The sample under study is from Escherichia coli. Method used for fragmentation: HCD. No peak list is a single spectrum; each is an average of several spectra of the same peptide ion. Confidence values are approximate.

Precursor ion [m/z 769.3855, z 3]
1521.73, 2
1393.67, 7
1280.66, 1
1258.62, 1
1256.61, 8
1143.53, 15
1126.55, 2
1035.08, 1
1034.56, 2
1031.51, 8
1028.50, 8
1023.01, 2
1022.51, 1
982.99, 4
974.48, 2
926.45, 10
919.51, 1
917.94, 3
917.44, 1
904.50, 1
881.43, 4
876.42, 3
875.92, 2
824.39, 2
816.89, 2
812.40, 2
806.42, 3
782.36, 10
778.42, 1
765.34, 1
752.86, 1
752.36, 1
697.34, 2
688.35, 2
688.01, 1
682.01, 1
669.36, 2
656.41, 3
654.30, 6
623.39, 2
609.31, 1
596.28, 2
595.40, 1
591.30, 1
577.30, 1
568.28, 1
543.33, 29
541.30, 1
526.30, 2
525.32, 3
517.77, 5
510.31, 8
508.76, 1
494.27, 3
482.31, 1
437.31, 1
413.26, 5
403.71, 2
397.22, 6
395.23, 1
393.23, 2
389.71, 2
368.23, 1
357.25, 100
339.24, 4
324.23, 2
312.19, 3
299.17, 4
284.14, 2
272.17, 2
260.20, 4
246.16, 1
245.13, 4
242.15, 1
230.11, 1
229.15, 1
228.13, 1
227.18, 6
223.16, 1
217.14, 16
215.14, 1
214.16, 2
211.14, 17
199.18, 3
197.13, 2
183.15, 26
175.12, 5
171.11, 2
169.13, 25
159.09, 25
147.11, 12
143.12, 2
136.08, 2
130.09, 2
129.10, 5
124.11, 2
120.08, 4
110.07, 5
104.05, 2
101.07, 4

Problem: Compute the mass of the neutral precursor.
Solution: Neutral mass: 2305.135 Da; formula: (m/z − 1.00728) × 3.

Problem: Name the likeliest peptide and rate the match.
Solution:
1) LMPLTTQQHIDFVQC[Carbamidomethyl]TFAR (0.99)

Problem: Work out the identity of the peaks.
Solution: 175.12: y1, 246.16: y2, 393.23: y3, 494.27: y4, 654.30: y5, 782.36: y6, 881.43: y7, 1028.50: y8, 1143.53: y9, 1256.61: y10, 1393.67: y11, 697.34: y11 2+, 1521.73: y12, 875.92: y14 2+, 926.45: y15 2+, 982.99: y16 2+, 1031.51: y17 2+, 688.01: y17 3+, 245.13: b2, 765.34: y6-NH3, 752.36: y12-H2O 2+, 752.86: y12-NH3 2+, 816.89: y13-NH3 2+, 917.44: y15-H2O 2+, 917.94: y15-NH3 2+, 974.48: y16-NH3 2+, 1023.01: y17-NH3 2+, 217.14: a2, 312.19: PLT internal, 541.30: PLTTQ internal, 669.36: PLTTQQ internal, 101.07: immonium Q, 104.05: immonium M, 110.07: immonium H, 120.08: immonium F, 688.35: y17 3+ M+1, 876.42: y14 2+ M+1